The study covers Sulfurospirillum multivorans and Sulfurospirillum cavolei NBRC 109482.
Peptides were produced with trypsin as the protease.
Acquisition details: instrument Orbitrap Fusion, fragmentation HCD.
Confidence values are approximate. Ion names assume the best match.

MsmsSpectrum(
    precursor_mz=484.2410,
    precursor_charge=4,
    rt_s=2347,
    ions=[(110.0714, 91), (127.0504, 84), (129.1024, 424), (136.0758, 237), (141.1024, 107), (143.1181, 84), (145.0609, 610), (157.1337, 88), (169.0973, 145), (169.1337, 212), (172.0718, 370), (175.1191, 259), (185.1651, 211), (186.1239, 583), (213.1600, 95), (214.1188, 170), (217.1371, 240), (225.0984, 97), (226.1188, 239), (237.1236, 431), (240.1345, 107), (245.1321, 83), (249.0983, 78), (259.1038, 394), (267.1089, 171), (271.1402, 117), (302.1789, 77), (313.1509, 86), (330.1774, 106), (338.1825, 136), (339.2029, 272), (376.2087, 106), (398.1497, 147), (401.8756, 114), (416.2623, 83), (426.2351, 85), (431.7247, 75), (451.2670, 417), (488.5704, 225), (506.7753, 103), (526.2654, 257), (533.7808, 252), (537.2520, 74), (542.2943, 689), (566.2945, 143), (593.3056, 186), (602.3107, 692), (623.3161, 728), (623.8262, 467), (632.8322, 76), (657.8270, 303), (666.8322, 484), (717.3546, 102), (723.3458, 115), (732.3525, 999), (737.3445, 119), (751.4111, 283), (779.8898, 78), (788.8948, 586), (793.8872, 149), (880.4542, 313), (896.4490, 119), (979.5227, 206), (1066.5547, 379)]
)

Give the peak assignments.
y_1 +R = 175.1191 | y_2 +Y = 338.1825 | y_3 +I = 451.2670 | y_4 +D = 566.2945 | y_5 +G = 623.3161 | y_6 +K = 751.4111 | y_6^2 = 376.2087 | y_7 +E = 880.4542 | y_8 +V = 979.5227 | y_9 +S = 1066.5547 | y_9^2 = 533.7808 | y_10^2 +H = 602.3107 | y_10^3 = 401.8756 | y_11^2 +E = 666.8322 | y_12^2 +M = 732.3525 | y_12^3 = 488.5704 | y_13^2 +L = 788.8948 | y_13^3 = 526.2654 | b_2 +SG = 145.0609 | b_3 +N = 259.1038 | y_7-18^2 = 431.7247 | y_10-18^2 = 593.3056 | y_11-18^2 = 657.8270 | y_12-18^2 = 723.3458 | y_13-18^2 = 779.8898 | b_2-18 = 127.0504 | internal GN = 172.0718 | internal VL-28 = 185.1651 | internal KG = 186.1239 | internal VL = 213.1600 | internal NV = 214.1188 | internal LM-28 = 217.1371 | internal HS = 225.0984 | internal LM = 245.1321 | internal EH-18 = 249.0983 | internal EH = 267.1089 | internal GNV = 271.1402 | internal MEH = 398.1497 | immonium H = 110.0714 | immonium Y = 136.0758

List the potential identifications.
SGNVLMEHSVEKGDIYR (0.99)

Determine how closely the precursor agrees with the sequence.
Against the calculated m/z of 484.2414, the error is -0.8 ppm.

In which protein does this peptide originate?
Isocitrate dehydrogenase [NADP] (icd, A0AA86ANI6, Sulfurospirillum multivorans), residues 444 to 460.